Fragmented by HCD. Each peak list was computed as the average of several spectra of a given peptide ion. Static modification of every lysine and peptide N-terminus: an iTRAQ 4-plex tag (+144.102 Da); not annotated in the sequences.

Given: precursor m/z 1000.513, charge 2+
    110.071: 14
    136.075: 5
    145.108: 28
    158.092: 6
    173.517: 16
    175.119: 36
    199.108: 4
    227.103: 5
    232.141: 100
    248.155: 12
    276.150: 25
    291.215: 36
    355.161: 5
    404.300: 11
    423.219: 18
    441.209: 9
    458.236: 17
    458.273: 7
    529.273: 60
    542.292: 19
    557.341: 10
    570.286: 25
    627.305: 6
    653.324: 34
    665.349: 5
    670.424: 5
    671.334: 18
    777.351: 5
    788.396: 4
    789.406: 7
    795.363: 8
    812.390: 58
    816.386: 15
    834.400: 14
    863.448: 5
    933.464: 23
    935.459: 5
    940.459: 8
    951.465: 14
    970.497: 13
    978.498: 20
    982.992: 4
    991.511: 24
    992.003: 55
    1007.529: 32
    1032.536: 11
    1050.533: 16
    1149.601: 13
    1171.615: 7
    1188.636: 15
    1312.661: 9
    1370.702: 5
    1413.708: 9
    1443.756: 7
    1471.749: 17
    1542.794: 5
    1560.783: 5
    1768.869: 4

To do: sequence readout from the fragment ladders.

The neutral mass of the precursor (m/z 1000.513, 2+) is 1999.011 Da.

In the y series, reading runs from the C-terminus and begins at water plus a proton (19.018):
y1 175.119: +156.101 = R
y2 232.141: +57.022 = G
y4 458.236: +226.095 = a mass that would fit E + P
y5 529.273: +71.037 = A
y? 812.390: +283.117 = a mass that would fit P + W
Delta (MH+ - last y): 1187.63 = a stretch that the mass alone does not identify

b-ion ladder, read starting at the N-terminus, from a single proton (1.007):
b1 276.150: +275.143 = M with the terminal +144.10
b2 423.219: +147.069 = F
b3 570.286: +147.067 = F
b4 671.334: +101.048 = T
b5 834.400: +163.066 = Y
b6 933.464: +99.064 = V
b7 1032.536: +99.072 = V
b8 1188.636: +156.100 = R
b? 1471.749: +283.113 = a mass that would fit P + W
b? 1542.794: +71.045 = A

Result: MFFTYVVR[283.113]A[226.095]GR, incomplete where a mass is shown.

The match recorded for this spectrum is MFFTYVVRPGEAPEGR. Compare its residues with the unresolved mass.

PGE weighs 283.117, for the gap of 283.113.
PE weighs 226.095, for the gap of 226.095.
The peptide's calculated mass is 1999.011 Da.

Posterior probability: 0.99
Fragment matches: 232.141: y2, 529.273: y5, 812.390: y8, 992.003: precursor-NH3++, 175.119: y1, 653.324: b4-H2O, 145.108: intact tag, 570.286: b3, 276.150: b1, 991.511: precursor-H2O++, 933.464: b6, 542.292: a3, 423.219: b2, 671.334: b4, 1471.749: b11, 458.236: y4, 1050.533: y10-NH3, 816.386: b5-H2O, 1188.636: b8, 951.465: y9-NH3, 834.400: b5, 1149.601: y11-NH3, 248.155: a1, 1032.536: b7, 1312.661: y12-NH3, 441.209: y4-NH3, 1413.708: y13-NH3, 795.363: y8-NH3, 1443.756: a11, 789.406: y14++, 1171.615: b8-NH3, 158.092: y1-NH3, 1542.794: b12, 1560.783: y14-NH3, 665.349: y12++, 136.075: imm. Y, 355.161: int. PGEA, 227.103: int. PE, 199.108: int. PE-CO